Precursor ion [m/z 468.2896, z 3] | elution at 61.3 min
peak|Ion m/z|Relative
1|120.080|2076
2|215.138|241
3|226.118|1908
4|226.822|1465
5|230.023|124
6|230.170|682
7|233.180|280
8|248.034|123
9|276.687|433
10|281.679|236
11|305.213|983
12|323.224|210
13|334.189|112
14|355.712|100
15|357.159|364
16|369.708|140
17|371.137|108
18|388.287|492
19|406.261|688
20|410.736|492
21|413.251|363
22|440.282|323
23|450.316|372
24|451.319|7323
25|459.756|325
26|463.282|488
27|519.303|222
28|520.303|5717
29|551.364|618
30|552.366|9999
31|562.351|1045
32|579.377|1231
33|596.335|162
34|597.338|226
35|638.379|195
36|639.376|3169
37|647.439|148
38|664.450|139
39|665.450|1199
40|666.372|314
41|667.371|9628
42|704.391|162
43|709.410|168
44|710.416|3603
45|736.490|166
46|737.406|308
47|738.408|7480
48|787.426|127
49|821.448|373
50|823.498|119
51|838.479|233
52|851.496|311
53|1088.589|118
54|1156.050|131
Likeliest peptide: (+304.21)-TGGFAITK(+304.21) (almost certain, 99%)
PTMs: a TMTpro tag on the N-terminus and a TMTpro tag on K8
Molecular formula: C52[13C]14H109N11[15N]4O17
Monoisotopic mass: 1401.8477 Da
Precursor mass error: -0.5 ppm
Bonds covered: 7 of 7
From protein: Cyclic nucleotide-binding domain-containing protein (Bd2098, Q6MLB6)
Protein positions: 28-35
Fragment assignments:
120.080,F immonium
215.138,int(IT)
276.687,y2^2
305.213,cleaved tag
406.261,b1
451.319,y1
463.282,b2
520.303,b3
552.366,y2
639.376,a4
647.439,y3-18
665.450,y3
667.371,b4
710.416,a5
736.490,y4
738.408,b5
823.498,a6
851.496,b6

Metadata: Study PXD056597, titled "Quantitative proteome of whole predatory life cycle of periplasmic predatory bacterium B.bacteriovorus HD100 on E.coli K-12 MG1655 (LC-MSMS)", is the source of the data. Source species: Bdellovibrio bacteriovorus HD100. Conditions of this sample: strain: HD100 and K-12 MG1655; material: cell pellet; genotype: wild type; medium: Ca/HEPES buffer. Digest: trypsin. Spectra were acquired on Orbitrap Fusion Lumos.